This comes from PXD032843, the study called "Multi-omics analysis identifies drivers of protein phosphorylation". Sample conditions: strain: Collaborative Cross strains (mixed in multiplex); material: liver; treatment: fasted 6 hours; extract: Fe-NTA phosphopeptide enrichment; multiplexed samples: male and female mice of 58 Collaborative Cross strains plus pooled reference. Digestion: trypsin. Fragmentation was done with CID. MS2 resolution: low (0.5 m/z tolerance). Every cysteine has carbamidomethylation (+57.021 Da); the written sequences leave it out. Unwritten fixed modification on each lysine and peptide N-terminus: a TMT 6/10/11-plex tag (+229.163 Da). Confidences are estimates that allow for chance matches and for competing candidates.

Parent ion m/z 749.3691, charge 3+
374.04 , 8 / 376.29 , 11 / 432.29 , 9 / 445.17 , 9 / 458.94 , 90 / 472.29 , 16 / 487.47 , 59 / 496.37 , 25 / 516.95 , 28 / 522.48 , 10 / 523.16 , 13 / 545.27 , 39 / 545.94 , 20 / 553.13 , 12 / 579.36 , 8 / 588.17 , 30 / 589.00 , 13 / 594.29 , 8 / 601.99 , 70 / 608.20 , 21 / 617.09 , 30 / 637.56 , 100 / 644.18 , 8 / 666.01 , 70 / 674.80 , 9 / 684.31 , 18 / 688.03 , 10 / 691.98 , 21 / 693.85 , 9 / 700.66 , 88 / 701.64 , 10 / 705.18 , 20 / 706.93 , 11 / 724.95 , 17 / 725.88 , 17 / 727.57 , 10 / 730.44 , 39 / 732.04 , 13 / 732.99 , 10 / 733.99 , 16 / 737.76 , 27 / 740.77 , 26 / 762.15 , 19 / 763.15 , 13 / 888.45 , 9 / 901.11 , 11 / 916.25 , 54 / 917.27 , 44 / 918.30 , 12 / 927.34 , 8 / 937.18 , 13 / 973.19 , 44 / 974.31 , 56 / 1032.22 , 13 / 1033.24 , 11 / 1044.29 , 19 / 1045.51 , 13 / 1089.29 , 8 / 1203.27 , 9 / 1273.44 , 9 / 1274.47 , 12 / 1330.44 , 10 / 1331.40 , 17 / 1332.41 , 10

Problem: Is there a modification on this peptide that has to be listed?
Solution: The answer is yes: phosphorylation on S4.

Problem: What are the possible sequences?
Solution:
1) NQPS(ph)PQAGLAGPGPAGYGAAR [very strong]

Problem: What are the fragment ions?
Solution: y4 374.04, y6 594.29, y8 762.15, y10 916.25, y10++ 458.94, y11 973.19, y11++ 487.47, y12 1044.29, y12++ 522.48, y13++ 579.36, b7 1032.22, b8 1089.29, b8++ 545.27, b10 1273.44, b10++ 637.56, b11 1330.44, b11++ 666.01, b17++ 937.18, b10-H3PO4++ 588.17, b12-H2O++ 705.18, b13-H3PO4++ 693.85